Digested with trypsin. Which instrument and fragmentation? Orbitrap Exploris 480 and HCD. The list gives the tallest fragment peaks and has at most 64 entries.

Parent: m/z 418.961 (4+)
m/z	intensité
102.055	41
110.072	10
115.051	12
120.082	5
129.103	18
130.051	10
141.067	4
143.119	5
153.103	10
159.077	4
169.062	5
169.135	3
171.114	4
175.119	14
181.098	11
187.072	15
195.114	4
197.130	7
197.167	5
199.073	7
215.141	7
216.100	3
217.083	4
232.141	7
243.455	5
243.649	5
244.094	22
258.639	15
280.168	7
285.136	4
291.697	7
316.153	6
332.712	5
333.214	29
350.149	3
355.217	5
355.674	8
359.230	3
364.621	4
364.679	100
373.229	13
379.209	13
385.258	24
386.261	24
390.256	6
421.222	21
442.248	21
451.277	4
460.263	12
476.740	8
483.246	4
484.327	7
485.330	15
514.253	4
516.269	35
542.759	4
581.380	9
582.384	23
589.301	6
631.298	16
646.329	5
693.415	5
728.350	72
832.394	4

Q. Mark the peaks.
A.
m/z 175.119: y1
m/z 232.141: y2
m/z 379.209: y3
m/z 516.269: y4
m/z 258.639: y4++
m/z 631.298: y5
m/z 316.153: y5++
m/z 728.350: y6
m/z 364.679: y6++
m/z 243.455: y6+++
m/z 421.222: y7++
m/z 514.253: y9++
m/z 542.759: y10++
m/z 373.229: b3
m/z 460.263: b4
m/z 589.301: b5
m/z 646.329: b6
m/z 832.394: b8
m/z 355.674: y6-H2O++
m/z 476.740: y8-H2O++
m/z 355.217: b3-H2O
m/z 442.248: b4-H2O
m/z 115.051: int(GG)
m/z 159.077: int(EG-CO)
m/z 169.062: int(EG-H2O)
m/z 187.072: int(EG)
m/z 199.073: int(SE-H2O)
m/z 217.083: int(SE)
m/z 244.094: int(EGG)
m/z 285.136: int(HF)
m/z 350.149: int(PDH)
m/z 102.055: immonium E
m/z 110.072: immonium H
m/z 120.082: immonium F

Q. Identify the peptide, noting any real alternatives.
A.
* KMLSEGGEIPDHFGR	confident, 99%

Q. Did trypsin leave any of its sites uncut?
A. 1 skipped, after K1.

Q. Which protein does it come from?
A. sulfate adenylyltransferase (sat, A0A4P6HMC6, Solidesulfovibrio carbinolicus), residues 384 to 398.

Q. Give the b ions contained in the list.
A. b3, b4, b5, b6 and b8.

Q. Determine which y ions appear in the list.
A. y1, y2, y3, y4, y5, y6, y7, y9 and y10.